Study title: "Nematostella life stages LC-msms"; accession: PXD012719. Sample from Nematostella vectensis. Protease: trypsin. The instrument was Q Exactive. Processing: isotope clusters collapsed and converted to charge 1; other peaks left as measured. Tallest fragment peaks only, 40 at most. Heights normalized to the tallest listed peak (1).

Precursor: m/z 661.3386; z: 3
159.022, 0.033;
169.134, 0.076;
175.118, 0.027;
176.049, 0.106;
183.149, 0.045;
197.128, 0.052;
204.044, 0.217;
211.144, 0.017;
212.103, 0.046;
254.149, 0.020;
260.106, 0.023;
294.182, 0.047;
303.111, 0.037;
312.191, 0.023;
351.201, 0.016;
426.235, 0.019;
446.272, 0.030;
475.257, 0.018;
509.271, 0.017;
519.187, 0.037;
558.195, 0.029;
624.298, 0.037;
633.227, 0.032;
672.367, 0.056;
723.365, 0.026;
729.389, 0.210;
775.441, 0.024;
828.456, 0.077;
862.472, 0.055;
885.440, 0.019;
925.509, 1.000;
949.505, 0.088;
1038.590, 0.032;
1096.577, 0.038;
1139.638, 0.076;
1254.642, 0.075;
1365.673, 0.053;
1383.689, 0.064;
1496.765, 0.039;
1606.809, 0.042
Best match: [+43.0058]-C[+57.0215]VDTGGPITIPVGPETLGR - good
PTMs: carbamylation on the N-terminus and carbamidomethylation on C1; Chemical formula: C84H140N24O29S; Calculated monoisotopic mass: 1980.9939 Da; Bond coverage: 12 of 18; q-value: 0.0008; Stretches of unproven order: D3-T4, P7-I8, P14-E15, T16-G18
Peak annotations: 169.134 internal PV-CO | 175.118 y1+ | 176.049 a1+ | 183.149 internal PI-CO | 197.128 internal PV | 204.044 b1+ | 211.144 internal PI | 212.103 internal GGP | 254.149 internal PVG | 294.182 internal PIT-H2O | 303.111 b2+ | 312.191 internal PIT | 351.201 internal PVGP | 446.272 y4+ | 519.187 b4+ | 558.195 b5-H2O+ | 633.227 b6+ | 672.367 y6+ | 729.389 y7+ | 828.456 y8+ | 925.509 y9+ | 1038.590 y10+ | 1139.638 y11+